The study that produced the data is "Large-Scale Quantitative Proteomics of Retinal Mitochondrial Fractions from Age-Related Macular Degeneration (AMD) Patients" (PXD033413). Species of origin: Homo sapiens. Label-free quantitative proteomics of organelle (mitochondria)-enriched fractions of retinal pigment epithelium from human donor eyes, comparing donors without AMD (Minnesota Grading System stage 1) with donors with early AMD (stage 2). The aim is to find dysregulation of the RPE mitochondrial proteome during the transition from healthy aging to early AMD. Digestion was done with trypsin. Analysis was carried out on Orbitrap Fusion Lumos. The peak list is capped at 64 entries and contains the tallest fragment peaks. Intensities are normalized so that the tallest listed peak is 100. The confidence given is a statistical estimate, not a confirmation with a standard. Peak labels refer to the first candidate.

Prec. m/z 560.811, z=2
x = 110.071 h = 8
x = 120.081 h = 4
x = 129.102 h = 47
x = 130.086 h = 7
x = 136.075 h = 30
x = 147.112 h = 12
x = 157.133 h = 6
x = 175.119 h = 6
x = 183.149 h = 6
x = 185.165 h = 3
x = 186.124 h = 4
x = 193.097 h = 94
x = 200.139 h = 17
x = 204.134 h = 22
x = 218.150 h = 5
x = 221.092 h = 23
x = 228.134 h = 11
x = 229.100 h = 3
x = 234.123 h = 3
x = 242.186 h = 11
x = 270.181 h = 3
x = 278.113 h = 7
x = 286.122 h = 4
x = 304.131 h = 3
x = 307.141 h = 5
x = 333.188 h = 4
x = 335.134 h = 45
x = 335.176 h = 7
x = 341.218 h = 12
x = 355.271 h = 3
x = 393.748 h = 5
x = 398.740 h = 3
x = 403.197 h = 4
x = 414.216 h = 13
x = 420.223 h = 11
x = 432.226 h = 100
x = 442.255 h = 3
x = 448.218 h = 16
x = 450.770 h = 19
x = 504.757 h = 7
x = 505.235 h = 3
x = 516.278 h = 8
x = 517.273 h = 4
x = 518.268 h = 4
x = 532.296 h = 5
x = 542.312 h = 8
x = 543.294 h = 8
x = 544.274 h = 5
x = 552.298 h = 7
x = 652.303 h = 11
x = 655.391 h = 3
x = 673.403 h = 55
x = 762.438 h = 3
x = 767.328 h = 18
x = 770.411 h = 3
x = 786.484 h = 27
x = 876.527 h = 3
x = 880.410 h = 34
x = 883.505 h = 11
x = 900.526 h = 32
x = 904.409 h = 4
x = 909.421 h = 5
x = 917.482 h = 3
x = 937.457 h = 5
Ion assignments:
- 147.112: y(1)
- 204.134: y(2)
- 335.176: y(3)
- 432.226: y(4)
- 673.403: y(6)
- 786.484: y(7)
- 393.748: y(7)++
- 900.526: y(8)
- 450.770: y(8)++
- 532.296: y(9)++
- 221.092: b(2)
- 335.134: b(3)
- 448.218: b(4)
- 917.482: b(8)
- 129.102: y(1)-H2O
- 130.086: y(1)-NH3
- 186.124: y(2)-H2O
- 414.216: y(4)-H2O
- 883.505: y(8)-NH3
- 442.255: y(8)-NH3++
- 543.294: b(5)-H2O
- 544.274: b(5)-NH3
- 193.097: a(2)
- 307.141: a(3)
- 420.223: a(4)
- 552.298: parent-NH3++
- 200.139: int(NL-CO)
- 228.134: int(NL)
- 229.100: int(PM)
- 242.186: int(LK)
- 278.113: int(YN)
- 286.122: int(PMG)
- 341.218: int(NLL)
- 355.271: int(LLK)
- 136.075: Y immonium
Suggested sequence: GYNLLKPMGK
Probability correct: 0.99
Alternative assignments: n/a
Mods: none; Share of listed intensity explained: 79%; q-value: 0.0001; Organism: Homo sapiens; Precursor neutral mass: 1119.607 Da; Residues the ladder does not order: L5-K6